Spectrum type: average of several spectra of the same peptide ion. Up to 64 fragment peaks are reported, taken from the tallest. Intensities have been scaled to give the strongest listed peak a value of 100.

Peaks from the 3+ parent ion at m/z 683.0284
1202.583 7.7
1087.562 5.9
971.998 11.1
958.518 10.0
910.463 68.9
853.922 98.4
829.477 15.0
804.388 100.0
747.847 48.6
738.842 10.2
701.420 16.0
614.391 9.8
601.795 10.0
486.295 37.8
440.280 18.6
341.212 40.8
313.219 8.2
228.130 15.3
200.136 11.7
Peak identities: a2 at 200.14, b2 at 228.13, a3 at 313.22, b3 at 341.21, b4 at 440.28, y4 at 486.30, y10++ at 601.80, y5 at 614.39, y6 at 701.42, y12-H2O++ at 738.84, y12++ at 747.85, y13++ at 804.39, y7 at 829.48, y14++ at 853.92, y15++ at 910.46, y8 at 958.52, y9 at 1087.56, y10 at 1202.58
Likeliest peptide: NLLVLEYDEEQSKPITR (99%)
Elemental formula: C90H147N23O31; Calculated mass: 2046.0633 Da; Order not shown by the fragments: N1-L2, E6-Y7, P14-R17

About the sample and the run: The material is from Zea mays. Fragmentation method: CID.